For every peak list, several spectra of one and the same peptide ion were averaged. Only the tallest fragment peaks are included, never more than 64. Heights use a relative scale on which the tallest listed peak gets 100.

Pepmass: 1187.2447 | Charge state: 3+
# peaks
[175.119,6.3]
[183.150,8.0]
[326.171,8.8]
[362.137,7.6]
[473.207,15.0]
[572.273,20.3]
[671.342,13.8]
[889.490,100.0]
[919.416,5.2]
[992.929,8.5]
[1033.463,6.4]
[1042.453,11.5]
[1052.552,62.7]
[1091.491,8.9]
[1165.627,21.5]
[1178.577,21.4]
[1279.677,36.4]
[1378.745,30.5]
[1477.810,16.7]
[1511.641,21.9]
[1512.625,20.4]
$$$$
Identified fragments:
y_1: 175.119
y_8: 889.490
y_9: 1052.552
y_10: 1165.627
y_11: 1279.677
y_12: 1378.745
y_13: 1477.810
b_13: 1511.641
b_19^2: 1091.491
int(PID): 326.171
int(DM[Oxidation]V): 362.137
int(PIDM[Oxidation]): 473.207
int(PIDM[Oxidation]V): 572.273
int(PIDM[Oxidation]VV): 671.342
b_13 iso1: 1512.625
Call: GQDDAIM[Oxidation]EEHQIQPIDM[Oxidation]VVVNLYPFAQTVAR (high)
Calculated monoisotopic mass: 3558.7123 Da | Explained intensity: 86% | Backbone bonds with an ion: 8 of 30 | Protein match: Bifunctional purine biosynthesis protein PurH (purH, P15639) | Location: 84-114

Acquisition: This sample is of Escherichia coli origin. Dissociation method: HCD.